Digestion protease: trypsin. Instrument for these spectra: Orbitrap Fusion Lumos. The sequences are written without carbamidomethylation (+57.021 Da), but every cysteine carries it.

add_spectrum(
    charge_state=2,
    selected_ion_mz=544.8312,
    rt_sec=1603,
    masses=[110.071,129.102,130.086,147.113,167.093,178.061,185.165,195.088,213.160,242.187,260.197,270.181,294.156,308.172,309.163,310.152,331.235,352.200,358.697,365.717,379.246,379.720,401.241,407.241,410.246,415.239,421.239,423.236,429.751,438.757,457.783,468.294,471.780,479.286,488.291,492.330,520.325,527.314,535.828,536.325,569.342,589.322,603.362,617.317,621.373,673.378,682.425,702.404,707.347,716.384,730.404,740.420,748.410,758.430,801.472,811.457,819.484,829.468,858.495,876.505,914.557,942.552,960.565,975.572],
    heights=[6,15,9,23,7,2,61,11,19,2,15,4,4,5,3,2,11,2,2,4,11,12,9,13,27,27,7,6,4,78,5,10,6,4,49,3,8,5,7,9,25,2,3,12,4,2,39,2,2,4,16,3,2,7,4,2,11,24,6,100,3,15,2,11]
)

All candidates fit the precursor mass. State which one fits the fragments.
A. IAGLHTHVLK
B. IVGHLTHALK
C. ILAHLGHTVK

B
Matched b and y ions: 9 for A, 23 for B and 5 for C.

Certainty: 99%
Annotation:
110.071  immonium H
129.102  y1-H2O
130.086  y1-NH3
147.113  y1
167.093  internal-GH-CO
185.165  a2
195.088  internal-GH
213.160  b2
242.187  a3
260.197  y2
270.181  b3
294.156  internal-VGH
308.172  internal-GHL
310.152  internal-THA
331.235  y3
352.200  internal-HLT
379.246  a4
379.720  b7(2+)
401.241  y7-H2O(2+)
407.241  b4
410.246  y7(2+)
415.239  b8(2+)
423.236  internal-LTHA
429.751  y8-H2O(2+)
438.757  y8(2+)
468.294  y4
471.780  b9(2+)
479.286  y9-H2O(2+)
488.291  y9(2+)
492.330  a5
520.325  b5
535.828  parent-H2O(2+)
536.325  parent-NH3(2+)
569.342  y5
603.362  b6-H2O
621.373  b6
682.425  y6
740.420  b7-H2O
758.430  b7
801.472  y7-H2O
811.457  b8-H2O
819.484  y7
829.468  b8
858.495  y8-H2O
876.505  y8
914.557  a9
942.552  b9
975.572  y9